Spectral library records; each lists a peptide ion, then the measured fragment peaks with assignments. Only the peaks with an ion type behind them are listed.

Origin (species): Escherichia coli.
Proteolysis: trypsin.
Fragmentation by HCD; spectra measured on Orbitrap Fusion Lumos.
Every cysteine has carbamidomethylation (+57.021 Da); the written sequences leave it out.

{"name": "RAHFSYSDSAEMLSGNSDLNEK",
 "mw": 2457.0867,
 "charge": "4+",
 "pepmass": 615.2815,
 "peaks": [[626.28,100.00,"b11++"],[963.44,48.63,"y9"],[691.80,45.57,"b12++"],[876.41,28.34,"y8"],[611.03,21.48,"prec-NH3++++"],[610.78,16.56,"prec-H2O++++"],[552.75,13.71,"b10-H2O++"],[528.24,11.88,"b14+++"],[499.23,10.99,"b13+++"],[819.39,10.08,"y7"],[561.75,9.73,"b10++"],[526.24,9.25,"b9++"],[1251.54,8.76,"b11"],[748.34,8.73,"b13++"],[705.34,8.72,"y6"],[482.22,7.71,"y9++"],[946.42,7.51,"b8-H2O"],[517.23,7.47,"b9-H2O++"],[1076.53,6.37,"y10"],[461.53,5.63,"b12+++"],[482.72,5.33,"b8++"],[859.38,5.04,"y8-NH3"],[618.31,5.03,"y5"],[538.77,3.95,"y10++"],[503.29,3.82,"y4"],[945.43,3.69,"y9-H2O"],[1122.50,3.28,"b10"]]}
Certainty: 0.99

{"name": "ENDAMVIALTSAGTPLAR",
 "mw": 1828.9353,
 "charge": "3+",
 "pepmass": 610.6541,
 "peaks": [[614.36,100.00,"y6"],[772.43,56.45,"y8"],[873.48,43.80,"y9"],[685.40,42.16,"y7"],[456.29,30.91,"y4"],[412.15,28.78,"b4-H2O"],[844.39,27.37,"b8"],[604.65,23.03,"prec-H2O+++"],[543.19,17.59,"b5-H2O"],[341.11,15.54,"b3-H2O"],[557.34,14.16,"y5"],[642.26,13.82,"b6-H2O"],[626.38,13.10,"y13-H2O++"],[691.90,12.55,"y14-H2O++"],[773.35,12.54,"b7"],[576.84,11.99,"y12-H2O++"],[660.27,11.68,"b6"],[957.47,11.37,"b9"],[754.42,9.25,"y8-H2O"],[855.47,9.22,"y9-H2O"],[986.57,8.84,"y10"],[596.35,8.00,"y6-H2O"],[827.36,7.18,"b8-NH3"],[520.30,6.83,"y11-H2O++"],[826.38,6.61,"b8-H2O"],[226.08,6.60,"b2-H2O"],[667.39,6.42,"y7-H2O"],[437.24,6.18,"y9++"]]}
Certainty: 0.99

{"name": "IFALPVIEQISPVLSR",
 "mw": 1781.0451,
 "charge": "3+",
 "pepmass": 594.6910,
 "peaks": [[658.39,100.00,"y6"],[571.36,67.13,"y5"],[771.47,36.02,"y7"],[332.20,34.59,"b3"],[641.40,31.89,"b6"],[1011.59,30.69,"b9"],[669.40,28.93,"y12++"],[175.12,20.61,"y1"],[261.16,20.48,"b2"],[567.32,19.73,"PVIEQ internal"],[445.28,19.55,"b4"],[899.53,18.68,"y8"],[754.49,18.13,"b7"],[233.17,17.91,"a2"]]}
Certainty: 0.99

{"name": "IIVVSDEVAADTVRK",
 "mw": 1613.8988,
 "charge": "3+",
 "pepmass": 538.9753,
 "peaks": [[694.87,100.00,"y13++"],[199.18,30.42,"a2"],[645.34,24.33,"y12++"],[227.18,22.85,"b2"],[595.81,15.41,"y11++"],[751.42,9.96,"y14++"],[760.43,8.47,"y7"],[1190.60,8.25,"y11"],[689.40,4.37,"y6"],[326.25,3.89,"b3"],[859.50,3.85,"y8"],[171.15,3.78,"VV-CO internal"],[199.14,2.48,"VV internal"],[618.36,2.20,"y5"],[552.29,2.10,"y10++"],[503.33,2.03,"y4"],[431.18,1.86,"VSDE internal"],[988.54,1.57,"y9"],[332.11,1.54,"SDE internal"],[685.87,1.53,"y13-H2O++"],[1103.57,1.24,"y10"],[463.59,1.20,"y13+++"]]}
Certainty: 0.99